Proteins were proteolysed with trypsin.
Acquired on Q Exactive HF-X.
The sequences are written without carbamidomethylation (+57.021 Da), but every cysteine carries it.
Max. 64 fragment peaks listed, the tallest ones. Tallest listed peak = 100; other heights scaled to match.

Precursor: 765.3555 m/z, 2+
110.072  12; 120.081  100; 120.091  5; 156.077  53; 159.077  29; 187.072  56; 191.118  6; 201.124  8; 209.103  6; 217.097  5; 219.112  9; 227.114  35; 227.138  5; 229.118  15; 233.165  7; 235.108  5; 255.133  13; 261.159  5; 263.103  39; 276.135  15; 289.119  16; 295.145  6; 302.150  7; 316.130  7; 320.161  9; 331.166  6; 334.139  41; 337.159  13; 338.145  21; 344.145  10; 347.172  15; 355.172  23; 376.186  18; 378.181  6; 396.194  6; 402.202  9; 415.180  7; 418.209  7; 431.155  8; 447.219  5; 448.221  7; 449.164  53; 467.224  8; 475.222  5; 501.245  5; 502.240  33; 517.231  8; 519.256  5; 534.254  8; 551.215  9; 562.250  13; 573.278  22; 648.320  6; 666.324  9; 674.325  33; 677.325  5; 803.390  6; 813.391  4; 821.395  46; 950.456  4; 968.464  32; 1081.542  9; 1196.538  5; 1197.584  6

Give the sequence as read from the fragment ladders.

Precursor: m/z 765.3555; charge: 2+; neutral mass: 1528.696 Da.

y ladder from the C-terminus, baseline water + proton = 19.018:
y1 156.077: +137.059 = H
y2 227.114: +71.037 = A
y3 355.172: +128.058 = Q
y4 502.240: +147.068 = F
y5 573.278: +71.038 = A
y6 674.325: +101.047 = T
y7 821.395: +147.070 = F
y8 968.464: +147.069 = F
y9 1081.542: +113.078 = L/I
How far from the last y ion to MH+? 448.16 = an unassigned stretch

Reading the b ions from the N-terminus, with a proton (1.007) as the start:
b 187.072: +186.065 = perhaps W, or A + D, or E + G (order unknown)
b 334.139: +147.067 = F
b 449.164: +115.025 = D
b 562.250: +113.086 = L/I

These steps get as far as <186.065>FDLFFTAFQAH, leaving the gaps open. I and L are not distinguished.

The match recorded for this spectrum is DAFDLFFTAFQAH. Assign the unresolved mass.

DA weighs 186.064, for the gap of 186.065.
Calculated mass 1528.699 Da; observed 1528.696 Da.

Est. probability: 0.99
Labelled peaks: {"110.072": "immonium H", "120.081": "immonium F", "156.077": "y1", "159.077": "a2", "187.072": "b2", "191.118": "internal AF-CO", "201.124": "internal DL-CO", "209.103": "y2-H2O", "219.112": "internal AF", "227.114": "y2", "229.118": "internal DL", "233.165": "internal LF-CO", "235.108": "internal FD-CO", "261.159": "internal LF", "263.103": "internal FD", "276.135": "internal FQ", "295.145": "internal FF", "302.150": "internal FTA-H2O", "316.130": "b3-H2O", "320.161": "internal FTA", "334.139": "b3", "337.159": "y3-H2O", "338.145": "y3-NH3", "347.172": "internal AFQ", "355.172": "y3", "376.186": "internal FDL", "378.181": "internal FFT-H2O", "396.194": "internal FFT", "418.209": "internal AFQA", "431.155": "b4-H2O", "448.221": "internal TAFQ", "449.164": "b4", "502.240": "y4", "534.254": "a5", "562.250": "b5", "573.278": "y5", "674.325": "y6", "803.390": "y7-H2O", "821.395": "y7", "950.456": "y8-H2O", "968.464": "y8", "1081.542": "y9"}